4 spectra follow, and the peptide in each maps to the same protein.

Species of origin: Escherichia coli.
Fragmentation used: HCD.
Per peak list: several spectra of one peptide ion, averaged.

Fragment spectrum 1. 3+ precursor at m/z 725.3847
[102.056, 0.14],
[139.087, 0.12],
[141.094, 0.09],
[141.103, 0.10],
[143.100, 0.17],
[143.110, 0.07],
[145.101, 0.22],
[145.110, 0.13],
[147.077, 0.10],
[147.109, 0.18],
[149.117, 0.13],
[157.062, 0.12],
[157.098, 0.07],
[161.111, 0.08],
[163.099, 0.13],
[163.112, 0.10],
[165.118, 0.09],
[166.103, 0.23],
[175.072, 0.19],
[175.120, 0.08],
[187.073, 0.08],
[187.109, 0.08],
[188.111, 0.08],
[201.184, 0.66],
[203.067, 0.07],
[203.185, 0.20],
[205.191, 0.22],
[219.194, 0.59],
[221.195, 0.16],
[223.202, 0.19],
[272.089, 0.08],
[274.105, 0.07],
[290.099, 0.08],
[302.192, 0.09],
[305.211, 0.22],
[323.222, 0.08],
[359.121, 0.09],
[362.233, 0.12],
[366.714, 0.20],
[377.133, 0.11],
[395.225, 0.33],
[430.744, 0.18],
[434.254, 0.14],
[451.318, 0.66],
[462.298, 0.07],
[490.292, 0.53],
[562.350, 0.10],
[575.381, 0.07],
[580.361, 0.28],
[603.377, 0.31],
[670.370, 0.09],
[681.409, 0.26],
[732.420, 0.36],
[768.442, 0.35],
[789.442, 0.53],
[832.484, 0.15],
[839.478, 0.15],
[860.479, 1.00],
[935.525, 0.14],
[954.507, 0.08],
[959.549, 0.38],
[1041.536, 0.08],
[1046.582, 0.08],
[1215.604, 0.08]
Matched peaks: 102.056: Imm-E | 147.077: int. SS-28 | 157.062: int. SS-18 | 175.072: int. SS | 187.073: int. EG | 187.109: int. VS | 203.067: int. SD | 272.089: int. SSD-18 | 274.105: int. SDA | 290.099: int. SSD | 305.211: tag ion | 362.233: b1 | 377.133: int. SSSD | 451.318: y1 | 462.298: a2 | 490.292: b2 | 562.350: y2-18 | 575.381: a3 | 580.361: y2 | 603.377: b3 | 681.409: y3 | 732.420: b4 | 768.442: y4 | 789.442: b5 | 832.484: a6 | 839.478: y5 | 860.479: b6 | 954.507: y6 | 959.549: b7 | 1041.536: y7 | 1046.582: b8 | 1215.604: y9
Likeliest peptide: [iTRAQ8plex]-GQIEGAVSSSDASTEK[iTRAQ8plex]
Confidence in the match: 99%

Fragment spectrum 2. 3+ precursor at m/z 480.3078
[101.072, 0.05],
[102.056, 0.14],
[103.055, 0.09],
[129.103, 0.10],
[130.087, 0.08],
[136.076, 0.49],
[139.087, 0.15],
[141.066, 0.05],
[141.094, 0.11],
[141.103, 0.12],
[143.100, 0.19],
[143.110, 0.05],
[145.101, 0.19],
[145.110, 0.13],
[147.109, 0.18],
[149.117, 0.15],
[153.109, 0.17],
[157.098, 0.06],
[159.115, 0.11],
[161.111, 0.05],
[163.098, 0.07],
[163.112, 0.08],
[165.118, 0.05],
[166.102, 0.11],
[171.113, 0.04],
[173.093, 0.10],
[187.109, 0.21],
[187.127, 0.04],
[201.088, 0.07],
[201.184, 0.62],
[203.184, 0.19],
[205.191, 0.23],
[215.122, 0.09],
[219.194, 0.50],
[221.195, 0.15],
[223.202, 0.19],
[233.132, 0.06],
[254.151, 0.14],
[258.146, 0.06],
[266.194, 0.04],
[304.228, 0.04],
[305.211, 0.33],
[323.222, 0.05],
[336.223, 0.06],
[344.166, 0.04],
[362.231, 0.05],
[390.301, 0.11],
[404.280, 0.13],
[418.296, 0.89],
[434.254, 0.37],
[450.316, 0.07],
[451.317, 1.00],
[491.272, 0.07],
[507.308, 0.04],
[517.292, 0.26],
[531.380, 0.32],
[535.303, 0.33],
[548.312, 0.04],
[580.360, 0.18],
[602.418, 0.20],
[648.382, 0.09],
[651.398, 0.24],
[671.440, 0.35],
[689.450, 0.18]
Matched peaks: 102.056: Imm-E | 258.146: int. ASV | 305.211: tag ion | 390.301: a1 | 418.296: b1 | 451.317: y1 | 531.380: b2 | 580.360: y2 | 602.418: b3 | 651.398: y3 | 671.440: b4-18 | 689.450: b4
Likeliest peptide: [iTRAQ8plex]-IIASVAEK[iTRAQ8plex]
Confidence in the match: 99%

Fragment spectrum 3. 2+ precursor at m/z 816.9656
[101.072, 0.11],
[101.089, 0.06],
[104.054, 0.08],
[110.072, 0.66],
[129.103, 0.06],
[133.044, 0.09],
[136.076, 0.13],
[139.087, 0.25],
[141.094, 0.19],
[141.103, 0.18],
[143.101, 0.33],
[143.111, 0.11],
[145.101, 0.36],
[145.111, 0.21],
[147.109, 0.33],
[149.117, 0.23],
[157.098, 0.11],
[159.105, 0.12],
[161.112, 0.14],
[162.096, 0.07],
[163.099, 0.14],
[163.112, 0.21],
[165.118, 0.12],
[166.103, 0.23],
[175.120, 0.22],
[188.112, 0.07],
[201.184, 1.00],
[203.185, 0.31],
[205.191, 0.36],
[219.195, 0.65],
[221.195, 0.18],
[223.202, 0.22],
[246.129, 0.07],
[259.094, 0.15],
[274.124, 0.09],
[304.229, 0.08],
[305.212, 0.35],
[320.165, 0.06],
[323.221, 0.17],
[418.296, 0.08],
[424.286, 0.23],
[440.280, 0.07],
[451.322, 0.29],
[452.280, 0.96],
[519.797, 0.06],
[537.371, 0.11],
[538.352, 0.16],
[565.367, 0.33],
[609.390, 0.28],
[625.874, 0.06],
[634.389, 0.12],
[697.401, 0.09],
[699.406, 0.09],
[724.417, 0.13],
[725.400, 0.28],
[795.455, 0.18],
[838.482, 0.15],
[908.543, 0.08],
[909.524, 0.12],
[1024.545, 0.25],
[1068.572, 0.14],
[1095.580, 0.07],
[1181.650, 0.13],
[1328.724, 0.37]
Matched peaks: 133.044: Imm-C(cam) | 305.212: tag ion | 424.286: a1 | 451.322: y1 | 452.280: b1 | 537.371: a2 | 538.352: y2 | 565.367: b2 | 609.390: y3 | 697.401: a3 | 724.417: y4 | 725.400: b3 | 795.455: y5 | 838.482: b4 | 908.543: y6 | 909.524: b5 | 1024.545: b6 | 1068.572: y7 | 1095.580: b7 | 1181.650: y8
Likeliest peptide: [iTRAQ8plex]-FIC[Carbamidomethyl]IADASK[iTRAQ8plex]
Confidence in the match: 99%

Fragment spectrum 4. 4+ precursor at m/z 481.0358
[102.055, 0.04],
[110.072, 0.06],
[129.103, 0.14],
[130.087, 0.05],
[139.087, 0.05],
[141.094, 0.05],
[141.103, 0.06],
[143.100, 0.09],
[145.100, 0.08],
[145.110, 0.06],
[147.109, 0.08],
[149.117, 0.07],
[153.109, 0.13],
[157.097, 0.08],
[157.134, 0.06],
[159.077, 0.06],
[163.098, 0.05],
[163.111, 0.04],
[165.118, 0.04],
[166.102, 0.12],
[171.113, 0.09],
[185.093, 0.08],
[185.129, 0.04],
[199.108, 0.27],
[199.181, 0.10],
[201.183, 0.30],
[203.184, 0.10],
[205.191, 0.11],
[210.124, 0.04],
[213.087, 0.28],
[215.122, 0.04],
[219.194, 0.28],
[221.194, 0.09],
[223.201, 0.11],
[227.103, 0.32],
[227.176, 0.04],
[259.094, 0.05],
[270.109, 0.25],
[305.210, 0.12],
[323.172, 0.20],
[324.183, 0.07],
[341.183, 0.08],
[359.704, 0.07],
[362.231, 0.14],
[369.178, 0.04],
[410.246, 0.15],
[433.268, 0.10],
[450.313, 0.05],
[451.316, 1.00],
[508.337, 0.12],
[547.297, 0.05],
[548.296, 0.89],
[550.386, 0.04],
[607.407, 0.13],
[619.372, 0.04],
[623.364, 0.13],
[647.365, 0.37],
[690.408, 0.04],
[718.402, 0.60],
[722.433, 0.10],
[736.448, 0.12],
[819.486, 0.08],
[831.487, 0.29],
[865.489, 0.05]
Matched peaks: 129.103: int. GV-28 | 157.097: int. GV | 157.134: int. AL-28 | 159.077: int. GT | 171.113: int. VA | 185.093: int. PD-28 | 185.129: int. AL | 199.108: int. TP | 199.181: int. LI-28 | 213.087: int. PD | 227.176: int. LI | 270.109: int. PDG | 305.210: tag ion | 362.231: b1 | 369.178: int. PDGV | 410.246: y5^2+ | 433.268: b2 | 451.316: y1 | 548.296: b3 | 550.386: y2 | 607.407: y3 | 619.372: a4 | 647.365: b4 | 690.408: a5 | 718.402: b5 | 722.433: y4 | 819.486: y5 | 831.487: b6
Likeliest peptide: [iTRAQ8plex]-GADVALIGTPDGVK[iTRAQ8plex]
Confidence in the match: 99%

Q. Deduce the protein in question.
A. Ribose-5-phosphate isomerase A (rpiA, P0A7Z0).

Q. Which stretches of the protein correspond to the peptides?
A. GQIEGAVSSSDASTEK (44-59), IIASVAEK (105-112), FICIADASK (113-121), GADVALIGTPDGVK (202-215).

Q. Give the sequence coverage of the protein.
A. Of the 219 residues in the protein, the peptides cover 47, or 21%.